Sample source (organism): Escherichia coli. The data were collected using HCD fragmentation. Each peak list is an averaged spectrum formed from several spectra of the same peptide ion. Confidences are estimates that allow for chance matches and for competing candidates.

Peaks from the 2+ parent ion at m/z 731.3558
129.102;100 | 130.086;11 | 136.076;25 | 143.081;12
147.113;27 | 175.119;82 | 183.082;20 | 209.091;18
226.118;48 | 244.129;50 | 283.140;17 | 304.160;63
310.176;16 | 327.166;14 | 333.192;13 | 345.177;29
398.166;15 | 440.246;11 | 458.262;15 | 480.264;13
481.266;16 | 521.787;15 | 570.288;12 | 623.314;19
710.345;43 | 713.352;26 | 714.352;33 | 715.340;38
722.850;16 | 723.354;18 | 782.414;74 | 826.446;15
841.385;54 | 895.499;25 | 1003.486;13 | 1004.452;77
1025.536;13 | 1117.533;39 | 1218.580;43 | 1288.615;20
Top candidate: DKTLYMSGQQYK
ID confidence: firm
PTMs: none
Calculated monoisotopic mass: 1460.6970 Da
Bonds covered: 8 of 11
Taxon: Escherichia coli
Marked peaks: 147.113 y_1, 310.176 y_2, 623.314 y_5, 710.345 y_6, 841.385 y_7, 1004.452 y_8, 1117.533 y_9, 1218.580 y_10, 244.129 b_2, 345.177 b_3, 458.262 b_4, 129.102 y_1-H2O, 130.086 y_1-NH3, 226.118 b_2-H2O, 327.166 b_3-H2O, 440.246 b_4-H2O, 136.076 Y immonium